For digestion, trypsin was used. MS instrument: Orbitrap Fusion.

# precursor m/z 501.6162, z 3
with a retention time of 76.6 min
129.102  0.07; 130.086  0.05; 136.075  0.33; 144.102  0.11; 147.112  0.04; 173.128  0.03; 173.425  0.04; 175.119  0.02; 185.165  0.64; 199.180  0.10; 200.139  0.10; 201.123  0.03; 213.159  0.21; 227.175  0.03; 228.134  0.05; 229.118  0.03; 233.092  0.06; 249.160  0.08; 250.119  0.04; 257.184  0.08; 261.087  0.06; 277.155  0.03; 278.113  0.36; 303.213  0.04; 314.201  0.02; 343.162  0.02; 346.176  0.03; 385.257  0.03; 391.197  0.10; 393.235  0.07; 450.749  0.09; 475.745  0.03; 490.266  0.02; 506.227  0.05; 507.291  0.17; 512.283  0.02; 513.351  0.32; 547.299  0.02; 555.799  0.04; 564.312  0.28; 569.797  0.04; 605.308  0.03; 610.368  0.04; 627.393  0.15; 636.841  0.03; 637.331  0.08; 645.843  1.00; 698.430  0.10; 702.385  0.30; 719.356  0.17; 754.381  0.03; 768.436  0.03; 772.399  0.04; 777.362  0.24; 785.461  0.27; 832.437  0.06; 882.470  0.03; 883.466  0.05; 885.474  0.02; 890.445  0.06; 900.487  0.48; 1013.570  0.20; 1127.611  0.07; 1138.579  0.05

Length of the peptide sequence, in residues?
Residue count: 13.

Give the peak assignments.
  645.843 y11 2+
  185.165 a2
  900.487 y8
  278.113 internal YN
  136.075 Y immonium
  513.351 y4
  702.385 y12 2+
  564.312 y10 2+
  785.461 y7
  213.159 b2
  1013.570 y9
  507.291 y9 2+
  627.393 y5
  391.197 internal LYN
  200.139 y3-NH3 2+
  698.430 y6
  450.749 y8 2+
  637.331 y11-NH3 2+
  249.160 internal LY-CO
  1127.611 y10
  129.102 y1-H2O
  393.235 y7 2+
  883.466 y8-NH3
  130.086 y1-NH3
  228.134 internal NI
  506.227 internal YNID
  303.213 y2
  610.368 y5-NH3
  555.799 y10-NH3 2+
  250.119 internal YN-CO
  147.112 y1
  277.155 internal LY
  201.123 internal ID-CO
  636.841 y11-H2O 2+
  229.118 internal ID
  882.470 y8-H2O
  768.436 y7-NH3
  343.162 internal NID
  490.266 b4
  314.201 y5 2+

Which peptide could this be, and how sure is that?
- VLYNIDSANPIRK, very strong

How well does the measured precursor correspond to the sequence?
Error +1.0 ppm vs. calculated m/z 501.6157.

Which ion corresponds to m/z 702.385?
The ion observed at m/z 702.385 is y12 2+. It represents the last 12 residues (LYNIDSANPIRK), charge 2+.

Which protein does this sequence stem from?
NADP-reducing hydrogenase subunit HndD (ABID13_003480, A0ABV2G0L8, Enterocloster citroniae), residues 530 to 542; the same sequence is also encoded elsewhere (other genes: 2).